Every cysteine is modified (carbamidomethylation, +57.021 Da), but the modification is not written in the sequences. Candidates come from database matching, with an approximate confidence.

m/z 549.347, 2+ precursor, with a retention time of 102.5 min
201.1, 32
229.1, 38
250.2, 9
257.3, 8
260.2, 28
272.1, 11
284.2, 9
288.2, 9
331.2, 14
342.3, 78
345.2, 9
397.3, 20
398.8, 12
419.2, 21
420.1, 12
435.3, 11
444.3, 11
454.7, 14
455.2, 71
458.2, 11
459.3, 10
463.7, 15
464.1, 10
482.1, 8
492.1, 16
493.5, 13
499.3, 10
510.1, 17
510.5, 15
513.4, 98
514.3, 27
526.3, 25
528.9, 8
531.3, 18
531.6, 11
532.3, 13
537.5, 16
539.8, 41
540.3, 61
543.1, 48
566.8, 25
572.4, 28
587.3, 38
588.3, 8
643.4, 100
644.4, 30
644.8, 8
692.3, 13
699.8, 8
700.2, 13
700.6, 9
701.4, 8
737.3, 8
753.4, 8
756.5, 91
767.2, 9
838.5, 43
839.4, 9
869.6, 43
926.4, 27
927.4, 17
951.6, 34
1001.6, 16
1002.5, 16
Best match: DLLLAQIAIK
Estimated confidence: 99%
Chemical formula: C51H92N12O14; Cleavages seen: 8 of 9; From protein: MGS-like domain-containing protein (AB1Y20_021362, A0AB34JLV3); Protein positions: 417-426; Neutral mass: 1096.679 Da; Residues the ladder does not order: D1-L2
Ion assignments: 201.1 a2+, 229.1 b2+, 260.2 y2+, 331.2 y3+, 342.3 b3+, 435.3 y8++, 444.3 y4+, 455.2 b4+, 526.3 b5+, 540.3 precursor-H2O++, 572.4 y5+, 643.4 y6+, 644.4 y6+ 13C, 756.5 y7+, 838.5 b8+, 839.4 b8+ 13C, 869.6 y8+, 951.6 b9+

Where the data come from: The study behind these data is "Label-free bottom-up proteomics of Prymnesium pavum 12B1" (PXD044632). Derived from Prymnesium parvum. Experimental condition: strain: 12B1; material: lyophilized cell pellet; extract: tryptic peptides (urea/SDS lysate). The peptides come from proteins digested with trypsin. MS instrument: Orbitrap Fusion | fragmentation: CID. The fragment scans are low resolution (about ±0.5 m/z).